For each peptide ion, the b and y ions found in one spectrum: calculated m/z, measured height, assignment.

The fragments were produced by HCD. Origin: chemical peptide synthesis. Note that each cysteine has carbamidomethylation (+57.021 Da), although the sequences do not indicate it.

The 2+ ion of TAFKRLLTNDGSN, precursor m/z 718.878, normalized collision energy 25
1. [133.061,0.170] [y1]
2. [173.092,0.110] [b2]
3. [220.093,0.110] [y2]
4. [277.114,0.080] [y3]
5. [320.160,0.060] [b3]
6. [392.141,0.090] [y4]
7. [506.184,0.120] [y5]
8. [523.311,0.090] [b9++]
9. [559.302,0.070] [y10++]
10. [580.825,1.000] [b10++]
11. [604.357,0.100] [b5]
12. [607.232,0.300] [y6]
13. [609.336,0.200] [b11++]
14. [632.836,0.330] [y11++]
15. [652.852,0.740] [b12++]
16. [668.354,0.060] [y12++]
17. [717.441,0.100] [b6]
18. [720.316,0.050] [y7]
19. [830.525,0.400] [b7]
20. [833.400,0.040] [y8]
21. [931.572,0.080] [b8]
22. [989.501,0.090] [y9]
23. [1045.615,0.080] [b9]
24. [1117.596,0.060] [y10]
25. [1160.642,0.090] [b10]
26. [1217.664,0.070] [b11]
27. [1264.664,0.040] [y11]
28. [1304.696,0.050] [b12]

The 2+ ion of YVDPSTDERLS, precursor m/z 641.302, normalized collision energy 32
1. [263.139,0.170] [b2]
2. [375.235,0.040] [y3]
3. [378.166,0.130] [b3]
4. [452.722,0.230] [y8++]
5. [504.278,0.200] [y4]
6. [510.236,0.050] [y9++]
7. [619.305,0.080] [y5]
8. [720.352,0.120] [y6]
9. [807.384,0.210] [y7]
10. [904.437,1.000] [y8]
11. [1019.464,0.380] [y9]
12. [1118.532,0.030] [y10]

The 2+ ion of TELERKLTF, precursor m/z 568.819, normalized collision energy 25
1. [166.086,0.150] [y1]
2. [231.098,0.960] [b2]
3. [267.134,0.760] [y2]
4. [344.182,0.110] [b3]
5. [380.218,0.080] [y3]
6. [435.756,0.430] [b7++]
7. [453.774,0.980] [y7++]
8. [473.224,0.090] [b4]
9. [486.280,1.000] [b8++]
10. [508.313,0.080] [y4]
11. [518.295,0.240] [y8++]
12. [629.325,0.070] [b5]
13. [664.414,0.350] [y5]
14. [757.420,0.330] [b6]
15. [793.457,0.320] [y6]
16. [870.504,0.770] [b7]
17. [906.541,0.820] [y7]
18. [971.552,0.060] [b8]
19. [1035.583,0.050] [y8]

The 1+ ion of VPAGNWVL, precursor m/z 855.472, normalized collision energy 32
1. [197.128,0.200] [b2]
2. [231.170,0.010] [y2]
3. [268.166,0.090] [b3]
4. [325.187,0.100] [b4]
5. [417.250,0.030] [y3]
6. [439.230,0.550] [b5]
7. [625.309,1.000] [b6]
8. [724.378,0.320] [b7]
9. [756.404,0.370] [y7]

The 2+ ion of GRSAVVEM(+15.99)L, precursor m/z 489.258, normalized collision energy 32
1. [132.102,0.130] [y1]
2. [214.130,0.030] [b2]
3. [279.137,0.250] [y2]
4. [285.672,0.040] [b6++]
5. [301.162,0.010] [b3]
6. [350.193,0.040] [b7++]
7. [372.199,0.060] [b4]
8. [408.180,0.030] [y3]
9. [471.267,0.550] [b5]
10. [570.336,0.750] [b6]
11. [699.378,1.000] [b7]
12. [846.414,0.180] [b8]

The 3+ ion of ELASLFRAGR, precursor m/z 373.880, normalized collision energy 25
1. [175.119,0.060] [y1]
2. [230.143,0.010] [y4++]
3. [243.134,0.030] [b2]
4. [303.178,0.020] [y3]
5. [303.677,0.120] [y5++]
6. [360.219,0.190] [y6++]
7. [403.735,0.630] [y7++]
8. [439.254,1.000] [y8++]
9. [495.796,0.040] [y9++]

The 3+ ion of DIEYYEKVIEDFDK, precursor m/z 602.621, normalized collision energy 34
1. [147.113,1.000] [y1]
2. [229.118,0.750] [b2]
3. [262.140,0.300] [y2]
4. [358.161,0.370] [b3]
5. [383.685,0.030] [y6++]
6. [409.208,0.310] [y3]
7. [497.266,0.140] [y8++]
8. [521.224,0.040] [b4]
9. [524.235,0.230] [y4]
10. [561.787,0.100] [y9++]
11. [643.319,0.340] [y10++]
12. [653.278,0.310] [y5]
13. [724.851,0.350] [y11++]
14. [766.362,0.410] [y6]
15. [789.372,0.600] [y12++]
16. [865.430,0.280] [y7]
17. [993.525,0.180] [y8]
18. [1040.494,0.040] [b8]
19. [1122.568,0.120] [y9]
20. [1285.631,0.050] [y10]

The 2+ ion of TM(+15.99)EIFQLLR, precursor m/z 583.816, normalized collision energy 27
1. [175.119,0.140] [y1]
2. [249.090,0.600] [b2]
3. [288.203,0.120] [y2]
4. [378.133,0.410] [b3]
5. [401.287,0.130] [y3]
6. [491.217,0.170] [b4]
7. [529.346,0.220] [y4]
8. [533.292,0.150] [y8++]
9. [638.285,0.020] [b5]
10. [676.414,0.760] [y5]
11. [766.344,0.020] [b6]
12. [789.498,0.360] [y6]
13. [879.428,0.020] [b7]
14. [918.541,1.000] [y7]
15. [1065.576,0.020] [y8]

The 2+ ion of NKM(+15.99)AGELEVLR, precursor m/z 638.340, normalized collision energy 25
1. [175.119,0.110] [y1]
2. [243.145,0.660] [b2]
3. [288.203,0.060] [y2]
4. [387.271,0.120] [y3]
5. [390.181,0.240] [b3]
6. [461.218,0.180] [b4]
7. [494.742,0.010] [b9++]
8. [516.314,0.100] [y4]
9. [517.271,0.080] [y9++]
10. [518.239,0.030] [b5]
11. [581.318,0.470] [y10++]
12. [629.398,0.180] [y5]
13. [647.282,0.070] [b6]
14. [758.441,0.080] [y6]
15. [760.366,0.030] [b7]
16. [815.462,0.460] [y7]
17. [886.499,0.780] [y8]
18. [889.408,0.050] [b8]
19. [988.477,0.030] [b9]
20. [1033.535,1.000] [y9]
21. [1101.561,0.040] [b10]